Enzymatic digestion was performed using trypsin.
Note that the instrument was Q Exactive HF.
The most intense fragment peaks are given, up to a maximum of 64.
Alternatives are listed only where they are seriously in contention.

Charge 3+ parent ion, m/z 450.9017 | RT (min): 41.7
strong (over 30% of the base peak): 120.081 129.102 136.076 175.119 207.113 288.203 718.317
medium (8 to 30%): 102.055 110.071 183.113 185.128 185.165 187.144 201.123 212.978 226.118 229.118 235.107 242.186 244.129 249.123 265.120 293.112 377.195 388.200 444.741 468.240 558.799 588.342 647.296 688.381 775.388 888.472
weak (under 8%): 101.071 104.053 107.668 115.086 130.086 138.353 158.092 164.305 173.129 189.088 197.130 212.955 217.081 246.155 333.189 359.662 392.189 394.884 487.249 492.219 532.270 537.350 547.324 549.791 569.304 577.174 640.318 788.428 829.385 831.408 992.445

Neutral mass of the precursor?
Applying (m/z − 1.00728) × 3 yields 1349.683 Da.

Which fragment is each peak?
y1 at 175.119; y2 at 288.203; y4 at 532.270; y5 at 647.296; y6 at 775.388; y6²⁺ at 388.200; y7 at 888.472; y7²⁺ at 444.741; y9²⁺ at 558.799; y10²⁺ at 640.318; b2 at 235.107; y1-NH3 at 158.092; y9-H2O²⁺ at 549.791; a2 at 207.113; internal-EV-CO at 201.123; internal-EV at 229.118; internal-LK at 242.186; internal-KD at 244.129; internal-YE at 293.112; immonium E at 102.055; immonium Y at 136.076

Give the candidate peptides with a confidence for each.
AYEVLKDEDLR
Confidence: very strong, 99%

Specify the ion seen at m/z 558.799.
Ion: y9²⁺. m/z: 558.799. Corresponds to the last 9 residues (EVLKDEDLR), charge 2+.

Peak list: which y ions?
y1, y2, y4, y5, y6, y7, y9 and y10.

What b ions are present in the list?
b2.

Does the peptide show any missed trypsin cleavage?
Number missed: 1, directly after K6.